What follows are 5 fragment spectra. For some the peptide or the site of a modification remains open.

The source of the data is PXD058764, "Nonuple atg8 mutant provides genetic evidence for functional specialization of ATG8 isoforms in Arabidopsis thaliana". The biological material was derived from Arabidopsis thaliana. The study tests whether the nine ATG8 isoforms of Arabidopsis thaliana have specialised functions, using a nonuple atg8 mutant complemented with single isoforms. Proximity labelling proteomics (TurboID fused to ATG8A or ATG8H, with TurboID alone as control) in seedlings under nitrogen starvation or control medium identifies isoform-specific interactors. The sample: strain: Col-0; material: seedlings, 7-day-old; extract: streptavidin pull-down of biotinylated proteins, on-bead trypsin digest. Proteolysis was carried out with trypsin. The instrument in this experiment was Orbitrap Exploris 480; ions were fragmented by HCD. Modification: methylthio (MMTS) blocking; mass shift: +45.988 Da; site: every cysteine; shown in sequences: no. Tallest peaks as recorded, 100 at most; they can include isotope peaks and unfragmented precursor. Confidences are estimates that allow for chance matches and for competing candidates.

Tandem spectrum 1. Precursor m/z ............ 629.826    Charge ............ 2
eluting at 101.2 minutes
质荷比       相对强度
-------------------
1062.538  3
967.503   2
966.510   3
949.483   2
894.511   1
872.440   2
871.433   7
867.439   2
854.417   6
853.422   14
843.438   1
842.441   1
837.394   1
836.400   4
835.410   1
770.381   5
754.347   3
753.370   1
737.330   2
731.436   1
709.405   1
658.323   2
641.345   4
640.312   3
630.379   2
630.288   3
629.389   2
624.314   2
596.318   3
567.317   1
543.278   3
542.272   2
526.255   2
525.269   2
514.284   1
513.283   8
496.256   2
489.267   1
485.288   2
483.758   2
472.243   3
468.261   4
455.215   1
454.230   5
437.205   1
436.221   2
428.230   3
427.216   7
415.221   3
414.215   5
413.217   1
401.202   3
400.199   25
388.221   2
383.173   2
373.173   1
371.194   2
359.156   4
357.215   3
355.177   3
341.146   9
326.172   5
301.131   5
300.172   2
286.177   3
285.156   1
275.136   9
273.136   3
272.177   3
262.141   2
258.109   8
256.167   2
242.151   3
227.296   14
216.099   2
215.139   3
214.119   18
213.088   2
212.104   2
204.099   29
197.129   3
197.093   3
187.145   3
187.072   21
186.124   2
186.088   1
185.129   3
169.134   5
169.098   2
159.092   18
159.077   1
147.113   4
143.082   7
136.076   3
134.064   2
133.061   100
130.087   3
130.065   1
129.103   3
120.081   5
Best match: none found

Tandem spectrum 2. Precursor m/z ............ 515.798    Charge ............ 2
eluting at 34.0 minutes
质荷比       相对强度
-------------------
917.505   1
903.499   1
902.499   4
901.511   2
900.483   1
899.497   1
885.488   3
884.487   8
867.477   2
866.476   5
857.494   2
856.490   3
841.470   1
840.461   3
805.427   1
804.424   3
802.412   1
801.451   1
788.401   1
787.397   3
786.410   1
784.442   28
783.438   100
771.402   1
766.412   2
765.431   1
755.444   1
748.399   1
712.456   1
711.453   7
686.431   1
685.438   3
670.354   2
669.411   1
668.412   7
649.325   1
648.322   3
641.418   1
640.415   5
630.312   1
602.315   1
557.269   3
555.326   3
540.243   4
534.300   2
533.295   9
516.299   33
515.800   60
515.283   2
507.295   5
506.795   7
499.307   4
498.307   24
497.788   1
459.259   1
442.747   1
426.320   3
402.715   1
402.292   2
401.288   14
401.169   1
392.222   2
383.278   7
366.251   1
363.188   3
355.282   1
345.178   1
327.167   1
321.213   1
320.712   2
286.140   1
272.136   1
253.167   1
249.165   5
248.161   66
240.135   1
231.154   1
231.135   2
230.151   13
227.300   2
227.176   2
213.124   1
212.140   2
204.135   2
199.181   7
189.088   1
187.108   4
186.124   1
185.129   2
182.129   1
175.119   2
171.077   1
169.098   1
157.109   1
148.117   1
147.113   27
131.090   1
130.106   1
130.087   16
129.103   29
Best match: KQLQTPSTK
Conf.: outside chance, 25%
Ion assignments:
y1-H2O: 129.103
y1-NH3: 130.087
y1-H2O isotope: 130.106
y1-NH3 isotope: 131.090
y1: 147.113
y1 isotope: 148.117
internal-ST-H2O: 171.077
internal-ST: 189.088
y2-H2O: 230.151
y2-NH3: 231.135
y2-H2O isotope: 231.154
b2-NH3: 240.135
y2: 248.161
y2 isotope: 249.165
internal-TPS: 286.140
internal-QTP: 327.167
b7++: 392.222
b8++: 442.747
b4: 498.307
b4 isotope: 499.307
prec-H2O++: 506.795
prec-H2O++ isotope: 507.295
prec++: 515.800
prec++ isotope: 516.299
y5: 533.295
y5 isotope: 534.300
a7: 755.444
b7-H2O: 765.431
b7-NH3: 766.412
b7: 783.438
b7 isotope: 784.442
a8: 856.490
a8 isotope: 857.494
b8-H2O: 866.476
b8-H2O isotope: 867.477
b8: 884.487
b8 isotope: 885.488
y8: 902.499
y8 isotope: 903.499

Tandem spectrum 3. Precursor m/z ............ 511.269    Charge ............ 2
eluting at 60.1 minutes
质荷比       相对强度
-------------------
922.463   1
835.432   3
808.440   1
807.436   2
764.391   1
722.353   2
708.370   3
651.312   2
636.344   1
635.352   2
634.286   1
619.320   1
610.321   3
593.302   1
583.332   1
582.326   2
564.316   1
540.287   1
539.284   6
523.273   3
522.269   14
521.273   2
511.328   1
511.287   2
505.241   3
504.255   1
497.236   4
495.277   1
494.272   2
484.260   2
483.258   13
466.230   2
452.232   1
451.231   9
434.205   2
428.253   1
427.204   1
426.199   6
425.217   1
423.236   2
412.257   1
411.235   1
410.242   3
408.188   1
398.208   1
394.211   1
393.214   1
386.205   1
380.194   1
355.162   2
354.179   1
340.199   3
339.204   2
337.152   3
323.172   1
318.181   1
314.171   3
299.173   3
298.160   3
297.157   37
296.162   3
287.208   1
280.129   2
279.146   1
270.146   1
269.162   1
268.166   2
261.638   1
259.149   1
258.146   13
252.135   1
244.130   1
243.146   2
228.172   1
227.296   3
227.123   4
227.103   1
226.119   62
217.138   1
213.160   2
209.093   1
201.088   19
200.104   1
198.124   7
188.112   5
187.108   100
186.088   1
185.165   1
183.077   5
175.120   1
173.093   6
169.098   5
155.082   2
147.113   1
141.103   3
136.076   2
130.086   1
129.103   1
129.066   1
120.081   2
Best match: VSAIESM[Oxidation]LR
Conf.: outside chance, 35%
Ion assignments:
b2-H2O: 169.098
y1: 175.120
b2: 187.108
b2 isotope: 188.112
b3: 258.146
b3 isotope: 259.149
y4++: 261.638
internal-AIE-H2O: 296.162
internal-AIE: 314.171
y4-H2O: 504.255
y4-NH3: 505.241
y4: 522.269
y4 isotope: 523.273
y5-NH3: 634.286
y5: 651.312
y6: 764.391
y7: 835.432
y8: 922.463

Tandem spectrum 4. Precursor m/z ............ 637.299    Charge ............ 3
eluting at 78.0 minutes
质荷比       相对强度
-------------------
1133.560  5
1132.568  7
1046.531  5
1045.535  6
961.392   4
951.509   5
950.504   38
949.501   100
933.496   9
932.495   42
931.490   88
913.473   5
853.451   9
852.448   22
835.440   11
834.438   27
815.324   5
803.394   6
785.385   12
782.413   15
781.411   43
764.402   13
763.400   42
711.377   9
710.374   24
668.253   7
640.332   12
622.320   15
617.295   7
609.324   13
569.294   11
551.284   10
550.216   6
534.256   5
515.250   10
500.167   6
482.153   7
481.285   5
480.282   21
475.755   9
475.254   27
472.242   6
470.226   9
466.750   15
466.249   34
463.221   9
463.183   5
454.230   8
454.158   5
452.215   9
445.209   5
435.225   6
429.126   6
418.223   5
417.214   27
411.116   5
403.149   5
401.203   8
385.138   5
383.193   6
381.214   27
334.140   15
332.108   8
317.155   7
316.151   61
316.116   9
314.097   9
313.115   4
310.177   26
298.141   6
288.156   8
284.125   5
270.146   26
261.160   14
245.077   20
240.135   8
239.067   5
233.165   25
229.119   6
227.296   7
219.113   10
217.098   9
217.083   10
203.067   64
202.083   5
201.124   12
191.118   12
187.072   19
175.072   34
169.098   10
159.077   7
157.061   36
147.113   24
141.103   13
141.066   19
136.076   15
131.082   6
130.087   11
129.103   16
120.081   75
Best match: not identified

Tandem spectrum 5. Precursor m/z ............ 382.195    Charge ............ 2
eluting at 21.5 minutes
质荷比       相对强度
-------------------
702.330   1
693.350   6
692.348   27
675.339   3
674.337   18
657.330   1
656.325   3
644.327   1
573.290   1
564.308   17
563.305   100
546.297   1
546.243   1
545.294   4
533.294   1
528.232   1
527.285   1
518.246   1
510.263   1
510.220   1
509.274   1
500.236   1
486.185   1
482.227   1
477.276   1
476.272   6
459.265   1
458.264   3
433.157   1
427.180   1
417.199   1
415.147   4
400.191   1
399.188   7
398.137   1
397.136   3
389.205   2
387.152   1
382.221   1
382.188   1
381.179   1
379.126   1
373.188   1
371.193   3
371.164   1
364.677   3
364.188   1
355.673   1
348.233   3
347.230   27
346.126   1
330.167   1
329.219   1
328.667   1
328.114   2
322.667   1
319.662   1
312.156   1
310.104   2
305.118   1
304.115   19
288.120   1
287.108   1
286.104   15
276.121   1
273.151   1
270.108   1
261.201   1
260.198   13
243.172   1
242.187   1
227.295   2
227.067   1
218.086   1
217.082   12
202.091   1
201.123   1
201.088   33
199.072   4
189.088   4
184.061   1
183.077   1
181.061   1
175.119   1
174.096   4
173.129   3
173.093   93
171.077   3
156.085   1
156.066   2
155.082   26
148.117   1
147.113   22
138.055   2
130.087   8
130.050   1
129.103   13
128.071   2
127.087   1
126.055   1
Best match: AESESLK
Conf.: secure, 98%
Ion assignments:
y1-H2O: 129.103
y1-NH3: 130.087
y1: 147.113
y1 isotope: 148.117
a2: 173.093
internal-SL-CO: 173.129
a2 isotope: 174.096
b2-H2O: 183.077
internal-ES-CO: 189.088
internal-ES-H2O: 199.072
b2: 201.088
internal-SL: 201.123
b2 isotope: 202.091
internal-ES: 217.082
internal-ES isotope: 218.086
y2-H2O: 242.187
y2-NH3: 243.172
y2: 260.198
y2 isotope: 261.201
b3-H2O: 270.108
y5-H2O++: 273.151
internal-SES-H2O: 286.104
internal-SES-H2O isotope: 287.108
b3: 288.120
internal-SES: 304.115
internal-SES isotope: 305.118
internal-ESL-H2O: 312.156
internal-ESE-H2O: 328.114
y3-H2O: 329.219
internal-ESL: 330.167
internal-ESE: 346.126
y3: 347.230
y3 isotope: 348.233
prec-H2O++: 373.188
internal-SESL: 417.199
internal-ESES: 433.157
y4-H2O: 458.264
y4-H2O isotope: 459.265
y4: 476.272
y4 isotope: 477.276
b5-H2O: 486.185
y5-H2O: 545.294
y5-H2O isotope: 546.297
y5: 563.305
y5 isotope: 564.308
y6-H2O: 674.337
y6-H2O isotope: 675.339
y6: 692.348
y6 isotope: 693.350